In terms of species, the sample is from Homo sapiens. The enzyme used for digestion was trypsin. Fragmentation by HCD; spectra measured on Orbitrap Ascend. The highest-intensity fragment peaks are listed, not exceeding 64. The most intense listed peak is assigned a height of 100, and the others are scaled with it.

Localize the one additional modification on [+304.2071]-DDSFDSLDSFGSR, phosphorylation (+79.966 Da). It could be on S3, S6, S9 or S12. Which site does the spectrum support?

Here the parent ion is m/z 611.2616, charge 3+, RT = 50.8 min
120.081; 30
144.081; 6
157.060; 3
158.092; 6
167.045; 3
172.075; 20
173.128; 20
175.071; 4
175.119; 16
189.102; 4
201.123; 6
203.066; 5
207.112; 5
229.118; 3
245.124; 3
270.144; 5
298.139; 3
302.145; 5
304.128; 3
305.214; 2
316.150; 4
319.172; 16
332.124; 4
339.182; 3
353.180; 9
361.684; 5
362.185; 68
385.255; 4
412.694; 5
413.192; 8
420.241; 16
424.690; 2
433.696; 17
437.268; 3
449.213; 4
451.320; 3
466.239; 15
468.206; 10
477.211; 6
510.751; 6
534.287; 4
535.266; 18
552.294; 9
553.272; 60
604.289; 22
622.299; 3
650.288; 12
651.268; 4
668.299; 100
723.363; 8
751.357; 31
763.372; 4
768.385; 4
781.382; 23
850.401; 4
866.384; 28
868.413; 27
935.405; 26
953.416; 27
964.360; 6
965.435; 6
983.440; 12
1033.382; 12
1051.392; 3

The residue carrying it is S3: [+304.2071]-DDS[+79.9663]FDSLDSFGSR. The assignment to S3 agrees with y8 at 868.413, b5 at 964.360 and y9 at 983.440, while the assignment to S6 does not. It is S3, and not S9, that fits y5 at 553.272, y6 at 668.299 and y8 at 868.413. The evidence from y5 at 553.272, y6 at 668.299 and y8 at 868.413 fits S3 and not S12.

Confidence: 0.99
Fragment annotation: 120.08: imm. F; 158.09: y1-NH3; 173.13: SL-CO internal; 175.07: DS-CO internal; 175.12: y1; 201.12: SL internal; 203.07: DS internal; 229.12: LD internal; 245.12: y2-NH3; 298.14: DSL-H2O internal; 302.15: y3-NH3; 305.21: intact tag; 316.15: DSL internal; 319.17: y3; 420.24: b1; 449.21: y4-NH3; 466.24: y4; 535.27: b2; 553.27: y5; 604.29: b3-H3PO4; 650.29: y6-H2O; 651.27: y6-NH3; 668.30: y6; 751.36: b4-H3PO4; 763.37: y7-H2O; 781.38: y7; 850.40: y8-H2O; 866.38: b5-H3PO4; 868.41: y8; 953.42: b6-H3PO4; 964.36: b5; 965.44: y9-H2O; 983.44: y9; 1033.38: b6-H2O; 1051.39: b6